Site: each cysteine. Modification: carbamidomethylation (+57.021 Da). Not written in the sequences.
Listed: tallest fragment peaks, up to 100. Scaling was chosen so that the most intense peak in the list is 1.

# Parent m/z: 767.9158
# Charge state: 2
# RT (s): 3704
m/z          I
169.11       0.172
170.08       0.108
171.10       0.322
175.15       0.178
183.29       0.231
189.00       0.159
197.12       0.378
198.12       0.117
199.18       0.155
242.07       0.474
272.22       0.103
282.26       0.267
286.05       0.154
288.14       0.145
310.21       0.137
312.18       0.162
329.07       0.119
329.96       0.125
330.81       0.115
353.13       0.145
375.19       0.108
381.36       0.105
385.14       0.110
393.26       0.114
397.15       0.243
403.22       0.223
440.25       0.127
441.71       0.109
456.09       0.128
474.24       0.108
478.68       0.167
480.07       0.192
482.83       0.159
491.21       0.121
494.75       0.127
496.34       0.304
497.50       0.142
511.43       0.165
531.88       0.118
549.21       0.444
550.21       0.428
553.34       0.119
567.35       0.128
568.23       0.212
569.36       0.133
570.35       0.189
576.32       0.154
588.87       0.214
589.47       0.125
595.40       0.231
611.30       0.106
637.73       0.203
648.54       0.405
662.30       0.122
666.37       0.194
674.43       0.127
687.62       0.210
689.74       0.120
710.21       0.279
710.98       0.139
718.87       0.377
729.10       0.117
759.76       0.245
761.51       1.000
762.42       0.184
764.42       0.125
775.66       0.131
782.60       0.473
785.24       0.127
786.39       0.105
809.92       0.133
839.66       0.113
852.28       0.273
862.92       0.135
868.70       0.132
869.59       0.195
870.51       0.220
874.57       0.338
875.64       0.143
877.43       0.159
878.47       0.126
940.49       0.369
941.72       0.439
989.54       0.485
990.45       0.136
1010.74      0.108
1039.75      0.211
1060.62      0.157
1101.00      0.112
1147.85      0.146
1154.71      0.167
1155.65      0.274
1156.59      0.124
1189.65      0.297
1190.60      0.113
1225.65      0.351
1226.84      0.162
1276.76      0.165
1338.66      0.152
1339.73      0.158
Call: VPLADVASPDNLAPR - 99%
PTMs: none
Elemental formula: C67H111N19O22
Mass error: +1.3 ppm
Cleavages seen: 11 of 14
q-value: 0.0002
Peak assignments: a2 169.11, y1 175.15, b2 197.12, y2 272.22, a3 282.26, b3 310.21, b4 381.36, b5 496.34, y5-17 553.34, a6 567.35, y5 570.35, b6 595.40, b7 666.37, y14^2 718.87, y7-18 764.42, y7 782.60, y8 869.59, y9 940.49, y11 1154.71, y12 1225.65, y12 M+1 1226.84, y13 1338.66, y13 M+1 1339.73

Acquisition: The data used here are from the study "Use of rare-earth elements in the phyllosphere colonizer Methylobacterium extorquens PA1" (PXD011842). Taxon: Methylorubrum extorquens PA1. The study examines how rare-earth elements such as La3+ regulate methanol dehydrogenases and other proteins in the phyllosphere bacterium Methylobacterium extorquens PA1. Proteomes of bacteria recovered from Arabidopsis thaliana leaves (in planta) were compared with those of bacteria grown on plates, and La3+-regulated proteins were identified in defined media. Recorded for this sample: strain: PA1; material: bacterial cells. Protein cleavage by trypsin. MS instrument: Orbitrap Fusion | fragmentation: HCD. Fragment m/z values are accurate only to about 0.5.